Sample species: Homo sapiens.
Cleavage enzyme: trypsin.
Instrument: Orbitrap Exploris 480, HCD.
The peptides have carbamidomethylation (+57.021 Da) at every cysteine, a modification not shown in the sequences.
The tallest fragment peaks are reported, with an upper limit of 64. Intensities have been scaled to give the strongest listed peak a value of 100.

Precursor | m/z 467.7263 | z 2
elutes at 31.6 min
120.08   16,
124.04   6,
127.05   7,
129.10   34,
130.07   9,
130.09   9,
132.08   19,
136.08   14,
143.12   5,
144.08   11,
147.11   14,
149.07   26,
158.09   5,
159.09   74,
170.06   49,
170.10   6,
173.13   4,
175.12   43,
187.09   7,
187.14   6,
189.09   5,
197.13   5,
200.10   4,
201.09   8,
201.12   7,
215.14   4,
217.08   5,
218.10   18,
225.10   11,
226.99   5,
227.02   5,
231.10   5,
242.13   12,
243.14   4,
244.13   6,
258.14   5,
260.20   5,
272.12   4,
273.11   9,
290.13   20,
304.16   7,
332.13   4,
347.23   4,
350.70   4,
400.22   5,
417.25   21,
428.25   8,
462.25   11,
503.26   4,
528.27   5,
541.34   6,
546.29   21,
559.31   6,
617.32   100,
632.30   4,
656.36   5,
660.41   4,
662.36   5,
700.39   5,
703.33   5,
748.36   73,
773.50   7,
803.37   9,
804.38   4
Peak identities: 175.12 -> y1; 304.16 -> y2; 417.25 -> y3; 546.29 -> y4; 617.32 -> y5; 748.36 -> y6; 158.09 -> y1-NH3; 400.22 -> y3-NH3; 528.27 -> y4-H2O; 290.13 -> a2; 201.09 -> int. AE; 215.14 -> int. EI-CO; 243.14 -> int. EI; 332.13 -> int. MAE; 159.09 -> immonium W
Likeliest peptide: WMAEIER [secure, 99%]
Modifications: none
Molecular formula: C41H63N11O12S
Calculated mass: 933.4378 Da
Error: +0.2 ppm
Matched intensity: 47%
Bond coverage: 6 of 6
Source protein: Protein lin-52 homolog (LIN52, Q52LA3)
Position in protein: 57-63
Protein's organism: Homo sapiens
Observed mass: 933.438 Da